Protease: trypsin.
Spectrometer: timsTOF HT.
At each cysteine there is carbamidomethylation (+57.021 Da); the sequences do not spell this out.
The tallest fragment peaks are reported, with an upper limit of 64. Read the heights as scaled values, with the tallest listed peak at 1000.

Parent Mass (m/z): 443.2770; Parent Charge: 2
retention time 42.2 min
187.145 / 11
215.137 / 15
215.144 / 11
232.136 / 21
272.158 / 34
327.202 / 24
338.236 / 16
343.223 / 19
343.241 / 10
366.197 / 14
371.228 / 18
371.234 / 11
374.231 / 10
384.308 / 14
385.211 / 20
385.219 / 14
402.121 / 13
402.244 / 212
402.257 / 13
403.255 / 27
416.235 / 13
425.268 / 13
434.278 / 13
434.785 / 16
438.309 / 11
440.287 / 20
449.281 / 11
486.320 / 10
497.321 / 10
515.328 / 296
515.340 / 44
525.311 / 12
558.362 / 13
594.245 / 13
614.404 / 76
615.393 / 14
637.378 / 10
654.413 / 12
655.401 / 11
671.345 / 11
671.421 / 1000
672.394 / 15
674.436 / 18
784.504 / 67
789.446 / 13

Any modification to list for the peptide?
Nope.

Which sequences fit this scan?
{"TLGVLGIGR": "almost certain"}

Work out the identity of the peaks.
671.421 y7 | 515.328 y5 | 402.244 y4 | 614.404 y6 | 784.504 y8 | 272.158 b3 | 327.202 GVLG internal | 232.136 y2 | 371.228 b4 | 215.137 b2 | 385.219 y4-NH3 | 434.278 precursor-H2O^2 | 654.413 b7 | 187.145 a2

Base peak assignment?
The ion at m/z 671.421 is y7, corresponding to the last 7 residues (GVLGIGR), charge 1+.